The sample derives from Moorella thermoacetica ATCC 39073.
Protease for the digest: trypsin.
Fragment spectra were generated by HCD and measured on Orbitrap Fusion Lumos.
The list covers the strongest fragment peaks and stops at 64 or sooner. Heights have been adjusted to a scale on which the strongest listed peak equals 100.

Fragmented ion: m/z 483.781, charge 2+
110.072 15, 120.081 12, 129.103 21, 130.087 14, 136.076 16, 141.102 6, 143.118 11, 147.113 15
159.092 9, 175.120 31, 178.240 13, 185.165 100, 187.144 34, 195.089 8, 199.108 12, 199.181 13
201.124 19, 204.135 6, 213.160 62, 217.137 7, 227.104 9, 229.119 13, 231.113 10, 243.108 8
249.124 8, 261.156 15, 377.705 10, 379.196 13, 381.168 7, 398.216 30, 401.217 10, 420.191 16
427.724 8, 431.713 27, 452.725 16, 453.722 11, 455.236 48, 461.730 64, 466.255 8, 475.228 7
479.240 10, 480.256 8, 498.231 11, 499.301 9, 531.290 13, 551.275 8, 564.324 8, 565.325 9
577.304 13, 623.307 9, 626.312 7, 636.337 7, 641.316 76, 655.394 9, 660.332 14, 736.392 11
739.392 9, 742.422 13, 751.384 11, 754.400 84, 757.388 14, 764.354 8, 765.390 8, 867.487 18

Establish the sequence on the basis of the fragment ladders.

A neutral mass of 965.547 Da follows from the precursor at m/z 483.781 with charge 2+.

y ions in order from the C-terminus, measured from water plus a proton (19.018):
y1 147.113: +128.095 = K
y2 204.135: +57.022 = G
y3 261.156: +57.021 = G
y4 398.216: +137.060 = H
y5 455.236: +57.020 = G
y6 641.316: +186.080 = W
y7 754.400: +113.084 = L/I
y8 867.487: +113.087 = L/I
Last y -> MH+ (whole peptide): 99.07 = V

The spectrum is assigned to VLLWGHGGK, calculated mass 965.545 Da. Note that the steps do not separate L from I.

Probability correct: 99%
Identified fragments: 147.11 y1 | 204.14 y2 | 261.16 y3 | 398.22 y4 | 455.24 y5 | 641.32 y6 | 754.40 y7 | 377.71 y7^2 | 867.49 y8 | 213.16 b2 | 129.10 y1-H2O | 130.09 y1-NH3 | 185.17 a2 | 195.09 int. GH | 381.17 int. WGH | 110.07 Imm-H | 159.09 Imm-W